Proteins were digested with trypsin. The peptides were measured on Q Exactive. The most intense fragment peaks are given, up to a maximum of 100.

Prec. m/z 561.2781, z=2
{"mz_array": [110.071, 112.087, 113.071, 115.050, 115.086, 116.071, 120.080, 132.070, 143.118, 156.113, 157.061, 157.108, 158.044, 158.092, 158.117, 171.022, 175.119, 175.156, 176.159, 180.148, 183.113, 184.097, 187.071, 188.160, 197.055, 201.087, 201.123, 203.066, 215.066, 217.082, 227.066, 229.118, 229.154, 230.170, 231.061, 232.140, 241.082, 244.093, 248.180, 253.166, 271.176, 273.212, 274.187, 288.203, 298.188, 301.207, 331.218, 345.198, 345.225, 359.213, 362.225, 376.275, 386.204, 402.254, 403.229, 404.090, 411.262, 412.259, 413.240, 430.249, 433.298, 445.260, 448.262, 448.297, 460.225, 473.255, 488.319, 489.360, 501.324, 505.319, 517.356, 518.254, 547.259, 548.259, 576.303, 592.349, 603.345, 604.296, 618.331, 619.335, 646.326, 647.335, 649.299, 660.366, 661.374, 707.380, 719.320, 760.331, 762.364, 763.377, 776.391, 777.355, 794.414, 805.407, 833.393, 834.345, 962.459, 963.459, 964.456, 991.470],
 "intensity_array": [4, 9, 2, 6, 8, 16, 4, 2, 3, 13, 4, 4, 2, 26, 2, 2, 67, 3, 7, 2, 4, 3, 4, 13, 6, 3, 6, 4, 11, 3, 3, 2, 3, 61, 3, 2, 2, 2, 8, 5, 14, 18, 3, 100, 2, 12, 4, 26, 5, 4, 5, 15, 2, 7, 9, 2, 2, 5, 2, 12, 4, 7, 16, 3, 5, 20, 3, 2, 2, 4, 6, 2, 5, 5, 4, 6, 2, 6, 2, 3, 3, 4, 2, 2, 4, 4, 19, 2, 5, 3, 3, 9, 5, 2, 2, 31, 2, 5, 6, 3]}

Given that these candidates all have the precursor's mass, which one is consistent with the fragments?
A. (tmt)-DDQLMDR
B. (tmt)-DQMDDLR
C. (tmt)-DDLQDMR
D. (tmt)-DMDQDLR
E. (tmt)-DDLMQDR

Option B, (tmt)-DQMDDLR.

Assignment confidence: 0.99
Assignments: 112.09 Imm-R-NH3 | 157.11 y1-H2O | 158.09 y1-NH3 | 175.12 y1 | 201.12 int. DL-CO | 203.07 int. DD-CO | 229.12 int. DL | 230.17 tag ion | 231.06 int. DD | 271.18 y2-NH3 | 288.20 y2 | 345.20 b1 | 386.20 y3-NH3 | 403.23 y3 | 445.26 a2 | 473.26 b2 | 518.25 y4 | 576.30 a3 | 604.30 b3 | 649.30 y5 | 719.32 b4 | 760.33 y6-NH3 | 777.36 y6 | 834.35 b5